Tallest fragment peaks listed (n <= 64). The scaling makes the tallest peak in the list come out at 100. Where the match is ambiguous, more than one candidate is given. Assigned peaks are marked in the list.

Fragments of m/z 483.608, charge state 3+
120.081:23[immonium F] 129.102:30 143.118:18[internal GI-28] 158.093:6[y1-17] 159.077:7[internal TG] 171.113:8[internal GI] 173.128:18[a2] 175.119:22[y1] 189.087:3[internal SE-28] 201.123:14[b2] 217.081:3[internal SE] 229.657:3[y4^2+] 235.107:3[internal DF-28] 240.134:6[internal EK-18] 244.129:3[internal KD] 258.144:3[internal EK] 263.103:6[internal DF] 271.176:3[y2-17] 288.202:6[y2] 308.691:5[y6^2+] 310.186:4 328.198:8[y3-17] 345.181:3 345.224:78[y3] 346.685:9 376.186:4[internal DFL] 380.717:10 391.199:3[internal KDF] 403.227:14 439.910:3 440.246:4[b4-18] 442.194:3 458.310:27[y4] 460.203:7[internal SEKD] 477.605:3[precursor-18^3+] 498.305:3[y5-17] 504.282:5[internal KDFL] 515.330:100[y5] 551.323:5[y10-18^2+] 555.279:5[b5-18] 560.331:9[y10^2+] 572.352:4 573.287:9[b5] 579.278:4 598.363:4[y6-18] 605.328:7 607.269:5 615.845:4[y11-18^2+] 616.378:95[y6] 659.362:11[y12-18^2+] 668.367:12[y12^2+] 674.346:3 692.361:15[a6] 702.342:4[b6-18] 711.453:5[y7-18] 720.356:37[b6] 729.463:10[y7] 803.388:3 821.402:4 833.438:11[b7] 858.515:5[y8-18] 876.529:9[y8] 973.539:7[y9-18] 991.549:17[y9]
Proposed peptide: LSEKDFLTGIGLR - 0.99
PTMs: none
Bond coverage: 12 of 12
Taxon: Paracoccus denitrificans
Order not shown by the fragments: none

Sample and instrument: Derived from Paracoccus denitrificans SD1. Sample details: material: cells. Digestion: trypsin. For these measurements the instrument was Orbitrap Exploris 480 and fragmentation was done by HCD.